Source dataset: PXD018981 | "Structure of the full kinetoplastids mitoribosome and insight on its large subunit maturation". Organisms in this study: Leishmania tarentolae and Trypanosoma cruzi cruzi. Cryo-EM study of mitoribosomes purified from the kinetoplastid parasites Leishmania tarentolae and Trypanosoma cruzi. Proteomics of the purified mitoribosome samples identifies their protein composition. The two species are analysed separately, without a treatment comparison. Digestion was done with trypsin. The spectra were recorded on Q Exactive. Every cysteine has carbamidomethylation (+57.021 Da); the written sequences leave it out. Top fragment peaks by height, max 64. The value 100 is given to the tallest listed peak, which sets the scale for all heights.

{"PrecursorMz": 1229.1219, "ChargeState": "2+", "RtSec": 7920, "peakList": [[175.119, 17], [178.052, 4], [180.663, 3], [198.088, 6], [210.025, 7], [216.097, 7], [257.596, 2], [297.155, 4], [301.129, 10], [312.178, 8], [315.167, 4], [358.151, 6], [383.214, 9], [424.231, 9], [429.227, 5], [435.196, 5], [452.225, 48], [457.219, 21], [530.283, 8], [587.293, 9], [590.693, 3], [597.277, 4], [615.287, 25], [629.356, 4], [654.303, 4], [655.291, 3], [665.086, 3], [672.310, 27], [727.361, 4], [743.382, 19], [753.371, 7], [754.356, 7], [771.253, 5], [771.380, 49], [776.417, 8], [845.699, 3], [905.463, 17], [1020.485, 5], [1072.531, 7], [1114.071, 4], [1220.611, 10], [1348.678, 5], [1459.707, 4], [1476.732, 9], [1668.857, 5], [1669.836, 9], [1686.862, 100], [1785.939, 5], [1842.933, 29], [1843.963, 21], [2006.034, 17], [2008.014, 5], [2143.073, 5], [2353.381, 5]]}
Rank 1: NTVHYGVPIQQSIDEFVFAHR (prob. 99%)
Modifications: none
Molecular formula: C112H165N31O32
Monoisotopic mass: 2456.2237 Da
Matched intensity: 87%
Cleavages seen: 17 of 20
From protein: Uncharacterized protein (LtaPh_2719700, A0A640KKQ5)
Position in protein: 513-533
Stretches of unproven order: N1-T2, P8-I9, S12-I13
Peak labels: 175.119 = y1, 198.088 = b2-H2O, 216.097 = b2, 297.155 = b3-H2O, 301.129 = int HY, 312.178 = y2, 315.167 = b3, 358.151 = int HYG, 383.214 = y3, 424.231 = a4, 435.196 = b4-NH3, 452.225 = b4, 457.219 = int VHYG, 530.283 = y4, 587.293 = a5, 597.277 = b5-H2O, 615.287 = b5, 629.356 = y5, 654.303 = b6-H2O, 655.291 = b6-NH3, 672.310 = b6, 743.382 = a7, 753.371 = b7-H2O, 754.356 = b7-NH3, 771.380 = b7, 776.417 = y6, 905.463 = y7, 1020.485 = y8, 1220.611 = y10, 1348.678 = y11, 1459.707 = y12-NH3, 1476.732 = y12, 1668.857 = y14-H2O, 1669.836 = y14-NH3, 1686.862 = y14, 1785.939 = y15, 1842.933 = y16, 2006.034 = y17, 2143.073 = y18